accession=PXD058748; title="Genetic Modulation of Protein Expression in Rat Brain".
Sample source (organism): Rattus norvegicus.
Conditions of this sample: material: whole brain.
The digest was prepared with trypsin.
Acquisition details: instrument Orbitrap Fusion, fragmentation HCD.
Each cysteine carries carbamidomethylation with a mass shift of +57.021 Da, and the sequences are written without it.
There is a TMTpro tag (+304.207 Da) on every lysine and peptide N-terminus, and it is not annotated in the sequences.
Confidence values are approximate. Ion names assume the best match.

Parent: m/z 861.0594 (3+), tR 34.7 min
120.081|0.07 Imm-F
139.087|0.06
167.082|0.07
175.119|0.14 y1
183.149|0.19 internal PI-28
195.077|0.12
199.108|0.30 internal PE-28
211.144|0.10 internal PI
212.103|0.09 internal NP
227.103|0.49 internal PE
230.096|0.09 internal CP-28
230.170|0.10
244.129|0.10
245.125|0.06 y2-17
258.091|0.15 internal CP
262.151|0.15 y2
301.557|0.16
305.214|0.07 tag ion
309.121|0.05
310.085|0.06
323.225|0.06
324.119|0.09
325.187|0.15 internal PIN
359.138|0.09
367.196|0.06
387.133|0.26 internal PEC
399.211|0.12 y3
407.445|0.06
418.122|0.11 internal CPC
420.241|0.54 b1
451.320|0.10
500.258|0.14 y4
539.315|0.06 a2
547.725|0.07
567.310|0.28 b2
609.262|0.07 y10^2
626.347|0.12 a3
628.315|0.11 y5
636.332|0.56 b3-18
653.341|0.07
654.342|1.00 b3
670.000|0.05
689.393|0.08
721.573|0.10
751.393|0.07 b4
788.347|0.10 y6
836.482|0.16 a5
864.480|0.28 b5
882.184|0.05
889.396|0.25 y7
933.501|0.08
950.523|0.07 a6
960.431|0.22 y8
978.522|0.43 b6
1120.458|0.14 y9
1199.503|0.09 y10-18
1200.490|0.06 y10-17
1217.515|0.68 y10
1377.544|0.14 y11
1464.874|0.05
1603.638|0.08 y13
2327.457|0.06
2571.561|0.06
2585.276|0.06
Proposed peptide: DFSPINPECPCATCQTHSR - 99%
Mods: only the fixed ones; Formula: C100[13C]7H166N30[15N]2O36S3; Error: +3.2 ppm; Explained intensity: 81%; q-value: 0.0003; From protein: Queuine tRNA-ribosyltransferase catalytic subunit 1 (Qtrt1, Q4QR99); Stretches of unproven order: P7-E8